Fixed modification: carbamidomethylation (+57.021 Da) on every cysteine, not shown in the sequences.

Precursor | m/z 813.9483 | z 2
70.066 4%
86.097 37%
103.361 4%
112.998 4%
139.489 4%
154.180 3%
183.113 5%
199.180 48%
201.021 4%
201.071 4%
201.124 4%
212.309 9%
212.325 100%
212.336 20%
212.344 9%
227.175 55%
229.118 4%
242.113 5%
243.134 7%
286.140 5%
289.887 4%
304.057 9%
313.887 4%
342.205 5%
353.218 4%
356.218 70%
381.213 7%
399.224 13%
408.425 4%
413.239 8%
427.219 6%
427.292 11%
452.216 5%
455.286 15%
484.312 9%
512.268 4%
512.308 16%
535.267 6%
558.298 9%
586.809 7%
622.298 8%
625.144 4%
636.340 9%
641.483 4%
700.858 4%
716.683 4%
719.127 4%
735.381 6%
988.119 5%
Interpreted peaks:
y5+: 535.267
y6+ +S: 622.298
y7+ +L: 735.381
y11++: 558.298
y12++ +G: 586.809
y13++ +V: 636.340
y14++ +E: 700.858
b2+ +LI: 227.175
b3+ +E: 356.218
b4+ +V: 455.286
b5+ +G: 512.308
a2+: 199.180
a4+: 427.292
a5+: 484.312
internal-LS-H2O: 183.113
internal-LS: 201.124
internal-EV: 229.118
internal-GPS: 242.113
internal-IE: 243.134
internal-EVG: 286.140
internal-IEV: 342.205
internal-PSPV: 381.213
internal-IEVG: 399.224
imm. P: 70.066
imm. L/I: 86.097
Rank 1: LIEVGPSPVLSGMATR (0.90)
Modified residues: none; Elemental formula: C71H123N19O22S; Theoretical neutral mass: 1625.8811 Da; Share of listed intensity explained: 62%; Bonds covered: 7 of 15; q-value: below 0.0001; From protein: Fatty acid synthase subunit beta, fungi type (CNAG_02099, J9VVH4); Protein's organism: Cryptococcus neoformans

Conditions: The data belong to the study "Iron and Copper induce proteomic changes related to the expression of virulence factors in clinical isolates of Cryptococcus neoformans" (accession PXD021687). Sample origin: Cryptococcus neoformans VNI. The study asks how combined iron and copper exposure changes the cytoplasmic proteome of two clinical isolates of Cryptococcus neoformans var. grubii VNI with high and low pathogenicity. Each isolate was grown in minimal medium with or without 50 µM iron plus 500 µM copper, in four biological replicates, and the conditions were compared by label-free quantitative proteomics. Sample details: strain: clinical isolate 2807 (VNI); material: cytoplasmic protein extract of yeast cells; medium: minimal medium. Proteolytic enzyme: trypsin. The spectra were recorded on Q Exactive HF.